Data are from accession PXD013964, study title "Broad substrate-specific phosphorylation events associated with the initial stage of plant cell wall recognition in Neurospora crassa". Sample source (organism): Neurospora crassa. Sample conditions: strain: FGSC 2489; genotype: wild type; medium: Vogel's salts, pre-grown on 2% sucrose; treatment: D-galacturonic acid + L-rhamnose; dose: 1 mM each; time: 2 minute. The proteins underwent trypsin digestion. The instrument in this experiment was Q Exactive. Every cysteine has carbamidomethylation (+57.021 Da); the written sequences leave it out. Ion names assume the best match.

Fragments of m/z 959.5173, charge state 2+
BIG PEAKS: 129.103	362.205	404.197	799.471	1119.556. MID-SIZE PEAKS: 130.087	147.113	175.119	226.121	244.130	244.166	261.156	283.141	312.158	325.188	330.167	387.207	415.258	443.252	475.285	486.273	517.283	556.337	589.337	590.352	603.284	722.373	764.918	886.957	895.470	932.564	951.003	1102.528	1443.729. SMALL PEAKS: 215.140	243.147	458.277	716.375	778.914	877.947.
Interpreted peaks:
y1 +K	147.113
y2 +N	261.156
y3 +T	362.205
y4 +L	475.285
y5 +N	589.337
y7 +PL	799.471
y17^2+	895.470
b6	486.273
b11	1119.556
b14 +PLN	1443.729
b14^2+	722.373
b15^2+ +L	778.914
y1-H2O	129.103
y1-NH3	130.087
y2-H2O	243.147
y2-NH3	244.130
y17-NH3^2+	886.957
b11-NH3	1102.528
b17-NH3^2+	877.947
a6	458.277
precursor-NH3^2+	951.003
internal LT	215.140
internal PLN	325.188
Top hit: KSGGGVQFSRDPLNLTNK
Match confidence: 90%
Bonds covered: 8 of 17; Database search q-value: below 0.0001; Precursor neutral mass: 1917.020 Da; Order not fixed by the main ion series: S2-V6, Q7-D11, P12-L13